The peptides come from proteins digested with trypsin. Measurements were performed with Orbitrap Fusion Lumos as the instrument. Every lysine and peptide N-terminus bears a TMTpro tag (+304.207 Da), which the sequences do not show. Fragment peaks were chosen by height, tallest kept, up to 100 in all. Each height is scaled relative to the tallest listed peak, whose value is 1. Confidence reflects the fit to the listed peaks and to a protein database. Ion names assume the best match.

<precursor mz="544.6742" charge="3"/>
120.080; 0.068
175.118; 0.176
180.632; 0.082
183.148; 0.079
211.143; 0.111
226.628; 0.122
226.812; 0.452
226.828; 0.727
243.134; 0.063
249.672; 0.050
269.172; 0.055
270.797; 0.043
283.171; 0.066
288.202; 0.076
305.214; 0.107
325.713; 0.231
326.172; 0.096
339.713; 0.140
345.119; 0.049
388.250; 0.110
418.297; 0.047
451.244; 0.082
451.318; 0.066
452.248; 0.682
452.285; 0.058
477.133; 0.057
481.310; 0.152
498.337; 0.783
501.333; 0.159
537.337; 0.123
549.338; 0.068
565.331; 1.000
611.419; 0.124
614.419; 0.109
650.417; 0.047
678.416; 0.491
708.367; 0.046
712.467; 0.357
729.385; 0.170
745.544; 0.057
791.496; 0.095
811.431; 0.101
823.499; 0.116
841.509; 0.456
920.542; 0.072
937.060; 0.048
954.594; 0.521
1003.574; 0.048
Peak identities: 175.118 [y1], 288.202 [y2], 498.337 [y4], 249.672 [y4++], 611.419 [y5], 712.467 [y6], 841.509 [y7], 954.594 [y8], 452.248 [b1], 565.331 [b2], 678.416 [b3], 791.496 [b4], 920.542 [b5], 481.310 [y4-NH3], 823.499 [y7-H2O], 501.333 [b2-CH4SO], 614.419 [b3-CH4SO], 1003.574 [b6-H2O], 537.337 [a2], 650.417 [a3], 183.148 [int. LP-CO], 211.143 [int. LP], 243.134 [int. IE], 305.214 [tag ion]
Possible identities:
- M[Oxidation]LIIETLPLLR, 99%
Monoisotopic mass: 1631.0016 Da
Matched intensity: 66%
Cleavages seen: 9 of 10
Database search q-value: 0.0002
Measured neutral mass: 1631.001 Da
Order taken from the database: P8-L9